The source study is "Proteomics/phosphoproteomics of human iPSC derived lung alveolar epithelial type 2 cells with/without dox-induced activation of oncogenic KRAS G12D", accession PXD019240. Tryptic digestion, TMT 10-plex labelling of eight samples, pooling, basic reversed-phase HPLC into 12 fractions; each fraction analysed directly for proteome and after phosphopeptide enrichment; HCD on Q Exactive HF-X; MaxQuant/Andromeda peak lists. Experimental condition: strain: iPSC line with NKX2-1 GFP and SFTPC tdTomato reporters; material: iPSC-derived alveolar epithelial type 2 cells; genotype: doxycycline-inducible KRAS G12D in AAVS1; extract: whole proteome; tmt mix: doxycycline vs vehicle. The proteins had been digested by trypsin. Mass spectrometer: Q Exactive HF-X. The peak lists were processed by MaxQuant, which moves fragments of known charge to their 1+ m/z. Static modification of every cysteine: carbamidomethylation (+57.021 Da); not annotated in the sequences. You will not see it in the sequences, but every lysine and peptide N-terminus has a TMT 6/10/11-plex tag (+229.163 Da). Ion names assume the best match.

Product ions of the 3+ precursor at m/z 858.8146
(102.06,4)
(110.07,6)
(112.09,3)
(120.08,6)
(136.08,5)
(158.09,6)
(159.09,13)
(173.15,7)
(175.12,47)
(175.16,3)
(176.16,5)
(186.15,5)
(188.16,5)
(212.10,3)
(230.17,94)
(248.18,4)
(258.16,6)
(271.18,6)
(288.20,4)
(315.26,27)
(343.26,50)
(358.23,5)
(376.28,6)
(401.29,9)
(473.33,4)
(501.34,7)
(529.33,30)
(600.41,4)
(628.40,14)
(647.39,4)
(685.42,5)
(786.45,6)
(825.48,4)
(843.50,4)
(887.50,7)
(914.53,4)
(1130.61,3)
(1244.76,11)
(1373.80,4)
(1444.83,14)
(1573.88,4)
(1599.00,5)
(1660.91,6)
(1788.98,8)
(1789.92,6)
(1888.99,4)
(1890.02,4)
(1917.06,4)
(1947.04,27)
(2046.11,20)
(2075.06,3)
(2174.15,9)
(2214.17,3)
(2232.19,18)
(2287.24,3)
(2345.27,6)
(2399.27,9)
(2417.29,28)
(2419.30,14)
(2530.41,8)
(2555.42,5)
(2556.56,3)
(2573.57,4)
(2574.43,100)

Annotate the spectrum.
102.06 → imm(E)
112.09 → imm(R-NH3)
158.09 → y1-NH3
159.09 → imm(W)
175.12 → y1
230.17 → cleaved tag
271.18 → y2-NH3
288.20 → y2
315.26 → a1
343.26 → b1
401.29 → y3
501.34 → a2
529.33 → b2
600.41 → a3
628.40 → b3
685.42 → b4
786.45 → y7
825.48 → b6-H2O
843.50 → b6
887.50 → y8
914.53 → b7
1130.61 → b9
1244.76 → y9
1373.80 → y10
1444.83 → y11
1573.88 → y12
1660.91 → y13
1890.02 → y16
1917.06 → b15
1947.04 → y17
2046.11 → y18
2174.15 → b17
2214.17 → y19-H2O
2232.19 → y19
2287.24 → b18
2574.43 → precursor

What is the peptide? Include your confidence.
LWVGTGASEAEKTGAQELLR (confident)